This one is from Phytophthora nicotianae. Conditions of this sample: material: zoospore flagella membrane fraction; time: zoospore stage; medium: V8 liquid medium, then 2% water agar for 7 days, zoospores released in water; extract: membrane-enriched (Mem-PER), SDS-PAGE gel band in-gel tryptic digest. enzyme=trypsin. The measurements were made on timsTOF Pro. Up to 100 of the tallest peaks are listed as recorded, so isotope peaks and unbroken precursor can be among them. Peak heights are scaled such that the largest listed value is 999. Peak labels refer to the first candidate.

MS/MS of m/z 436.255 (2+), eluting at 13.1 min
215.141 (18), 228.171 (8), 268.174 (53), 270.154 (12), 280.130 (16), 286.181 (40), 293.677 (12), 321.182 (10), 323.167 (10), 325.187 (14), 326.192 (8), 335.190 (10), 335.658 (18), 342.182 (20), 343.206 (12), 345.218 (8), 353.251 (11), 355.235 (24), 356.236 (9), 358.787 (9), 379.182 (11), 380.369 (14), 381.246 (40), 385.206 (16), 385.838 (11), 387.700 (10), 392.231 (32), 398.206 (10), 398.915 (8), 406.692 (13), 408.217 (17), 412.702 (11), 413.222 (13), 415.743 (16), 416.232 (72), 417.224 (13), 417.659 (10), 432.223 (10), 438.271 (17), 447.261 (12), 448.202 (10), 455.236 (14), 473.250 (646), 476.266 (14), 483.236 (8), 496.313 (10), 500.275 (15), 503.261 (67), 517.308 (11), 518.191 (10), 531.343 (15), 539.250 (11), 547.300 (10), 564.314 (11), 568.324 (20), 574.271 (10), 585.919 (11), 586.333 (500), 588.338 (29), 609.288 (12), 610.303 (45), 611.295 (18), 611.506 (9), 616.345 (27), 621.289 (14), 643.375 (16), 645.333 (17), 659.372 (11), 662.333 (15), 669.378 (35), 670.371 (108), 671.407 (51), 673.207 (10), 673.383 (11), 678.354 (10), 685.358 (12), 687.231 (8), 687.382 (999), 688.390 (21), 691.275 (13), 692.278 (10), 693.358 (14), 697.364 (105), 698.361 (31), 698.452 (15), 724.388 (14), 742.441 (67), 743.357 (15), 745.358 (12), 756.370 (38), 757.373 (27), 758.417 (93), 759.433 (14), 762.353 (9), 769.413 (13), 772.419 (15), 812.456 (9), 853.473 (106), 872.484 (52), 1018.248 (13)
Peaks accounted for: y4 (416.232), y5 (473.250), y6 (586.333), y7 (687.382), b3 (286.181), y3-NH3 (342.182), y5-H2O (455.236), y6-H2O (568.324), y7-H2O (669.378), y7-H2O++ (335.190), y8-NH3++ (392.231), b4-H2O (381.246), b5-H2O (438.271), LT internal (215.141), y7 iso1 (688.390)
Rank 1: ALTLGGSPR
Certainty: secure, 98%
Share of listed intensity explained: 59%; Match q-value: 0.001; Precursor neutral mass: 870.495 Da; Order not shown by the fragments: A1-L2, G6-R9